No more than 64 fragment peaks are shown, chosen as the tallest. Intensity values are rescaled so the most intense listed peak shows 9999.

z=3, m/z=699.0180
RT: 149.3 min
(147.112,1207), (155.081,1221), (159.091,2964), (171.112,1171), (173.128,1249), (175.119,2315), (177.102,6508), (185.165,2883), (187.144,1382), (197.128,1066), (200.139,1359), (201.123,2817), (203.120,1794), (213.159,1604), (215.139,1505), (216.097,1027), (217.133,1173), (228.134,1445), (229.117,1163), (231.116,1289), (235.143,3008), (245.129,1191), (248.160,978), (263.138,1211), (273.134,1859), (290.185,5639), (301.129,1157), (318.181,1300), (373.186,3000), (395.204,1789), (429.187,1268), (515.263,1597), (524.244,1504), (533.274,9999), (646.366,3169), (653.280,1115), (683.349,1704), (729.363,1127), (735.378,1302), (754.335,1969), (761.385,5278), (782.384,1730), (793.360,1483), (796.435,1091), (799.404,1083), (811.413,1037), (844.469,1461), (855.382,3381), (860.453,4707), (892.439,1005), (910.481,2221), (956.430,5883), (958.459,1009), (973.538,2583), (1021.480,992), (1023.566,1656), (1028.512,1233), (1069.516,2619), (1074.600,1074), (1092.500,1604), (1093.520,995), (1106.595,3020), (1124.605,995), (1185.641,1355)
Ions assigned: [(175.119, "y1"), (395.204, "y3"), (524.244, "y4"), (653.280, "y5"), (754.335, "y6"), (855.382, "y7"), (956.430, "y8"), (1069.516, "y9"), (301.129, "b2"), (429.187, "b3"), (799.404, "b7"), (782.384, "b7-NH3"), (273.134, "a2"), (515.263, "int(WQVT)"), (159.091, "Imm-W")]
Suggested sequence: NWQVTAVNILTTTEEGYR (confidence 99%)
Mods: none; Formula: C92H143N25O31; Calculated mass: 2094.0382 Da; Bond coverage: 11 of 17; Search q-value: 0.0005; Source protein: Glutamate receptor 1 (Gria1, P23818); Residues: 169-186; Stretches of unproven order: N1-W2, V4-V7, N8-I9, G16-Y17

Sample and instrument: The sample was prepared from Mus musculus. Sample conditions: genotype: wild type. Protein cleavage by trypsin. Instrument used: Q Exactive Plus. Fragmentation used: HCD.